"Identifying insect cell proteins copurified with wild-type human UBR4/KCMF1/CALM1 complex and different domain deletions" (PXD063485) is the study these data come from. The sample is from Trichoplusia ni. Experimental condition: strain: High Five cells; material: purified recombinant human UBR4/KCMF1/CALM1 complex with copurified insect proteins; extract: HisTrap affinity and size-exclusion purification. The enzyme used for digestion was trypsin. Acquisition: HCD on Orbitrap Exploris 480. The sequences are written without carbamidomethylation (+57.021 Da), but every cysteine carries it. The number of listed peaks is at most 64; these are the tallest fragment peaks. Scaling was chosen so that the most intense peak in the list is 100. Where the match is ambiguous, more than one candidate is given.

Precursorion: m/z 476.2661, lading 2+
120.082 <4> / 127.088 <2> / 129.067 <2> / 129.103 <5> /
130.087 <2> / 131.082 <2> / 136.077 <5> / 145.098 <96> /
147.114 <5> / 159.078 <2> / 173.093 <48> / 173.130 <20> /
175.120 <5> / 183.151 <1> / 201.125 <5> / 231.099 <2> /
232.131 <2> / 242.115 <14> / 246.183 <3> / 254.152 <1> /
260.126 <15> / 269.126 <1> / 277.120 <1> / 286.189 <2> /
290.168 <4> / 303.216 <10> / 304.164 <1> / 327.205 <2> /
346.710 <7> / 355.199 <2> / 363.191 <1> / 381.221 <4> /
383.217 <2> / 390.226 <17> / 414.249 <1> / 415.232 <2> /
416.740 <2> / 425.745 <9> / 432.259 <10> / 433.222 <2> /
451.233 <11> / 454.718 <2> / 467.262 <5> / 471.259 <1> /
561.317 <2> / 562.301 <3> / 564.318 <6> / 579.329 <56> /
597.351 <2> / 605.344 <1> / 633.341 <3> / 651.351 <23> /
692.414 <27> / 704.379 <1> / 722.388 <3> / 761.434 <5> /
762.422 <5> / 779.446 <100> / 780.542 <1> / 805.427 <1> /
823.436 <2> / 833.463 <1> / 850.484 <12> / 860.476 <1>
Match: TASLFERK (0.99)
Chemical formula: C42H70N12O13
Theoretical neutral mass: 950.5185 Da
Intensity explained: 86%
Cleavages seen: 7 of 7
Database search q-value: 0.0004
Protein's organism: Trichoplusia ni
Precursor neutral mass: 950.518 Da
Residues whose order the peaks leave open: none
Explained peaks:
120.082	F immonium
129.103	y1-H2O
130.087	y1-NH3
131.082	AS-CO internal
145.098	a2
147.114	y1
159.078	AS internal
173.093	b2
173.130	SL-CO internal
201.125	SL internal
232.131	a3
242.115	b3-H2O
260.126	b3
277.120	FE internal
286.189	y2-NH3
290.168	y4++
303.216	y2
346.710	y5++
355.199	b4-H2O
381.221	y6-H2O++
390.226	y6++
414.249	y3-H2O
415.232	y3-NH3
416.740	y7-H2O++
425.745	y7++
432.259	y3
433.222	FER internal
467.262	parent-H2O++
561.317	y4-H2O
562.301	y4-NH3
579.329	y4
692.414	y5
761.434	y6-H2O
762.422	y6-NH3
779.446	y6
805.427	b7
833.463	y7-NH3
850.484	y7